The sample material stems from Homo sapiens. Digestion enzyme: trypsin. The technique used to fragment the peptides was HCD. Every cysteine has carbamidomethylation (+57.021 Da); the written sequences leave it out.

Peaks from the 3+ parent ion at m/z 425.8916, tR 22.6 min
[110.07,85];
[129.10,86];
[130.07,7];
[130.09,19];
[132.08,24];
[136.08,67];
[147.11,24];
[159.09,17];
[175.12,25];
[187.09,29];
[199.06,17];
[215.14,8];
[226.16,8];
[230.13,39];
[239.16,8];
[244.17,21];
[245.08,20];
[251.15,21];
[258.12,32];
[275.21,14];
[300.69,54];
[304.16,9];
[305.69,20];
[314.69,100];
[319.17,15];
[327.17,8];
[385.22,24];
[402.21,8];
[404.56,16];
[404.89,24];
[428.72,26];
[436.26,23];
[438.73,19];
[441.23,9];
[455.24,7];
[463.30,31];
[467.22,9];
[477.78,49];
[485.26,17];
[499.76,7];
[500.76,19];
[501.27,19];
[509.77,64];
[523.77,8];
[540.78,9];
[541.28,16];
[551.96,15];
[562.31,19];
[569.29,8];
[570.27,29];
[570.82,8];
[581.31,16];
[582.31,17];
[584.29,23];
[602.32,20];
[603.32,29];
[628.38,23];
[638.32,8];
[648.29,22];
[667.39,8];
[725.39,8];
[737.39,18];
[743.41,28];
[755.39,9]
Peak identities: 147.11 = y1; 244.17 = y2; 628.38 = y5; 314.69 = y5²⁺; 743.41 = y6; 436.26 = y7²⁺; 509.77 = y8²⁺; 402.21 = y9³⁺; 258.12 = b2; 648.29 = b5; 467.22 = b7²⁺; 129.10 = y1-H2O; 130.09 = y1-NH3; 226.16 = y2-H2O; 305.69 = y5-H2O²⁺; 725.39 = y6-H2O; 477.78 = y8-CH4SO²⁺; 500.76 = y8-H2O²⁺; 501.27 = y8-NH3²⁺; 230.13 = a2; 404.56 = p-CH4SO³⁺; 385.22 = int(ERV); 159.09 = imm. W; 404.89 = p-CH4SO³⁺ M+1
Suggested sequence: AWM[Oxidation]KDERVPK
Estimated probability: 99%
Also possible: none in contention
PTMs: oxidation on M3
Theoretical neutral mass: 1274.6441 Da
Precursor mass error: +6.9 ppm
From protein: Aldehyde dehydrogenase family 3 member B1 (ALDH3B1, P43353)
Location: 80-89
Species: Homo sapiens
Neutral mass: 1274.653 Da